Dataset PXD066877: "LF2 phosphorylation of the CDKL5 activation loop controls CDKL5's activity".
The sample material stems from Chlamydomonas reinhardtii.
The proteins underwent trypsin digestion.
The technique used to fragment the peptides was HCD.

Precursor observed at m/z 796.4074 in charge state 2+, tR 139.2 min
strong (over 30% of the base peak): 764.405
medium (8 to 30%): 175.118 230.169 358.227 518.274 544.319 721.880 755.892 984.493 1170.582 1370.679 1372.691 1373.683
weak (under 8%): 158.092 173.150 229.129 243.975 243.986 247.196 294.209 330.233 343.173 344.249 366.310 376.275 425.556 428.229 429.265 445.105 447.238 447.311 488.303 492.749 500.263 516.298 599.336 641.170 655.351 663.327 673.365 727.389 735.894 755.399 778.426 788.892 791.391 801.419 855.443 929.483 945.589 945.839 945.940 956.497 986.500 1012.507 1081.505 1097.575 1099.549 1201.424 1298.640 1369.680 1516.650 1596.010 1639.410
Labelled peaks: 158.092: y1-NH3 | 175.118: y1 | 229.129: y2-NH3 | 230.169: whole tag | 330.233: a1 | 343.173: y3-NH3 | 358.227: b1 | 429.265: b2 | 488.303: a3 | 516.298: b3 | 544.319: y5 | 599.336: b4-CH4SO | 655.351: y6-H2O | 663.327: b4 | 673.365: y6 | 727.389: b5-CH4SO | 764.405: precursor-CH4SO++ | 791.391: b5 | 801.419: y7 | 929.483: y8 | 984.493: b7-CH4SO | 1012.507: y9-CH4SO | 1097.575: b8-CH4SO | 1099.549: y10-CH4SO | 1170.582: y11-CH4SO
Shortlist:
  (tmt)-QASM(ox)QQELANAR: 0.99
Precursor error: +1.0 ppm
Share of listed intensity explained: 63%
Bond coverage: 8 of 11
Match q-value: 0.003
From protein: Cilia- and flagella-associated protein 45 (CFAP45, A8I9E8)
Observed mass: 1590.800 Da